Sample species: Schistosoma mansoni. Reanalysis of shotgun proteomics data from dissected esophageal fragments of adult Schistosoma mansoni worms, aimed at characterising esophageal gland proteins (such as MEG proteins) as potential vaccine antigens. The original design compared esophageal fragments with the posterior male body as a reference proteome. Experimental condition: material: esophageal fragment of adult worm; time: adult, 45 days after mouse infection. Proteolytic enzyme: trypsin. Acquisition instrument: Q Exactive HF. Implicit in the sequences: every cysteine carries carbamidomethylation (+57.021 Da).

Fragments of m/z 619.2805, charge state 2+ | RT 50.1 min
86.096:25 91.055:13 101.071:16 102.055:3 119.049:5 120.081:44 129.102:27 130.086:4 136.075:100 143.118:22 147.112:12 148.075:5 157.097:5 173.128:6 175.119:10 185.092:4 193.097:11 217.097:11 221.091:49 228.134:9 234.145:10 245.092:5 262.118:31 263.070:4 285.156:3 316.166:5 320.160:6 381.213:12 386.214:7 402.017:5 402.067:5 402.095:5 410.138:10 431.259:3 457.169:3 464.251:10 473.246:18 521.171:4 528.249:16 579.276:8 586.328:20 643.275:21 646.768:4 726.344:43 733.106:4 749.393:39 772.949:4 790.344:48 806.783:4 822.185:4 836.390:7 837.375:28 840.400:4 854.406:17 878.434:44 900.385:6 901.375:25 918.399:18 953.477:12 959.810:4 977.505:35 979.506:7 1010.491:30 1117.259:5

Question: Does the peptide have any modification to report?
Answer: Yes; oxidation on M7.

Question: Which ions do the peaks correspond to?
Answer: y1 at 147.112, y2 at 234.145, y3 at 381.213, y4 at 528.249, y5 at 643.275, y6 at 790.344, y7 at 918.399, b2 at 221.091, b3 at 320.160, y1-H2O at 129.102, y1-NH3 at 130.086, y4-CH4SO at 464.251, y5-CH4SO at 579.276, y6-CH4SO at 726.344, y7-CH4SO at 854.406, y7-H2O at 900.385, y7-NH3 at 901.375, y8-CH4SO at 953.477, y9-CH4SO at 1010.491, a2 at 193.097, internal GVQ at 285.156, internal FDM[Oxidation] at 410.138, imm Q at 101.071, imm F at 120.081, imm Y at 136.075

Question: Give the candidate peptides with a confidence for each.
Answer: YGVQFDM[Oxidation]FSK - 0.99
Another precursor seems to contribute: FNVEYLSPNR, charge 2, m/z 619.81; its peaks: y1 at 175.119, b2 at 262.118, y3 at 386.214, y4 at 473.246, y5 at 586.328, y6 at 749.393, y7 at 878.434, y8 at 977.505